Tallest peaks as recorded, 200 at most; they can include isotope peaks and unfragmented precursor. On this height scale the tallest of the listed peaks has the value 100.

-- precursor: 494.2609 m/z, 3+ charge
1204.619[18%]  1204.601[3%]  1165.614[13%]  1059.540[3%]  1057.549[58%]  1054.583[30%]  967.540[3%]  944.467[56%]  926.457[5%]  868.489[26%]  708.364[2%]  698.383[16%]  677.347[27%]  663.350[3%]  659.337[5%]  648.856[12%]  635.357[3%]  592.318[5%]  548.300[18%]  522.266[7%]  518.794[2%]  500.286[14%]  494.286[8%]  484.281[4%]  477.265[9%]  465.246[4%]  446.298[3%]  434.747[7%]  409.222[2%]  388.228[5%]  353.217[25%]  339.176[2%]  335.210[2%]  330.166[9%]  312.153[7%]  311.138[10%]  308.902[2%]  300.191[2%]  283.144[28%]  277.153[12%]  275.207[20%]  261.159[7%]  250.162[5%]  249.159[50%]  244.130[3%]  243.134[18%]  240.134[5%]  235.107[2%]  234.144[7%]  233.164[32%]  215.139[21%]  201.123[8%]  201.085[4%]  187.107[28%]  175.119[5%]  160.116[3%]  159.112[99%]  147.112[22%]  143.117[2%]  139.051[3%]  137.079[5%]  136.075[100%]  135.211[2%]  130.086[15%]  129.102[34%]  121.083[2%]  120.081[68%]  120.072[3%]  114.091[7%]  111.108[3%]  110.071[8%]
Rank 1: IYFLN[Ammonia-loss]GIEASDKK
Match confidence: 0.70
Close rivals: -
Precursor neutral mass: 1479.761 Da
Explained peaks: 147.112: y1 | 275.207: y2 | 477.265: y4 | 548.300: y5 | 677.347: y6 | 339.176: y6^2+ | 944.467: y9 | 1057.549: y10 | 1204.619: y11 | 277.153: b2 | 129.102: y1-H2O | 130.086: y1-NH3 | 187.107: y3-NH3^2+ | 659.337: y6-H2O | 926.457: y9-H2O | 249.159: a2 | 201.085: internal EA | 215.139: internal IE-CO | 233.164: internal FL-CO | 243.134: internal IE | 244.130: internal DK | 261.159: internal FL | 283.144: internal YF-CO | 311.138: internal YF | 120.081: immonium F | 136.075: immonium Y | 121.083: immonium F 13C | 137.079: immonium Y 13C | 250.162: a2 13C

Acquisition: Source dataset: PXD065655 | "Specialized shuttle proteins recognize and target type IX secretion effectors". The material is from Flavobacterium johnsoniae. Sample details: strain: CJ1827 (streptomycin-resistant derivative of ATCC 17061); material: cell lysate; medium: Casitone Yeast Extract (CYE); extract: anti-GFP co-immunoprecipitation after DSSO cross-linking. The enzyme used for digestion was trypsin. The spectra were recorded on Q Exactive Plus. Multiply charged fragments may be listed at their singly charged m/z, since the data were charge-deconvoluted.